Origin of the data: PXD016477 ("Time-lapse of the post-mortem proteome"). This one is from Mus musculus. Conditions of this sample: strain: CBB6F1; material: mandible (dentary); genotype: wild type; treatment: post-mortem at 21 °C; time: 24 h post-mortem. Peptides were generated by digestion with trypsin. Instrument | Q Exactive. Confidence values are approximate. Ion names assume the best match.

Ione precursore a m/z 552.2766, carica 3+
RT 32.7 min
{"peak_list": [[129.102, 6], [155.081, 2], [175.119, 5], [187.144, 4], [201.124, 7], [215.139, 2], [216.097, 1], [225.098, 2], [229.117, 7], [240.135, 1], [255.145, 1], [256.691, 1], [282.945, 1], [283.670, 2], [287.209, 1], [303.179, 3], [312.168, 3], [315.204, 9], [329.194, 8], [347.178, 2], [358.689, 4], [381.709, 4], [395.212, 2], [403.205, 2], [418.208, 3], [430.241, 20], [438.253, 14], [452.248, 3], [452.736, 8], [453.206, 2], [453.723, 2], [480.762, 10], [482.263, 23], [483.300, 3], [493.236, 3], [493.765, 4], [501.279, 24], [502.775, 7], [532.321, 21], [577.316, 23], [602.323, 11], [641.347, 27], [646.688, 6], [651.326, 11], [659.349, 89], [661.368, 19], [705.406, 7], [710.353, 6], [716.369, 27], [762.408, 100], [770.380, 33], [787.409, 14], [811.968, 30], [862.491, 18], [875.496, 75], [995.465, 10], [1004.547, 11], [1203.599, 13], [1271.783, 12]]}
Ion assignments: 175.119 (y1) | 240.135 (b2-H2O) | 255.145 (y2-NH3) | 312.168 (y3-NH3) | 329.194 (y3) | 430.241 (y4) | 501.279 (y5) | 577.316 (b5-H2O) | 602.323 (y6) | 659.349 (y7) | 710.353 (b6) | 770.380 (y8-NH3) | 787.409 (y8)
Putative peptide: EKHSLDASQGTATGPR
Assignment confidence: 99%
Monoisotopic mass: 1653.8071 Da
Mass error: +0.5 ppm
Share of listed intensity explained: 31%
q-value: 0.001
From protein: Pyruvate dehydrogenase protein X component, mitochondrial (Pdhx, Q8BKZ9)
Residues: 193-208
Order not fixed by the main ion series: E1-D6, A7-S8, G14-P15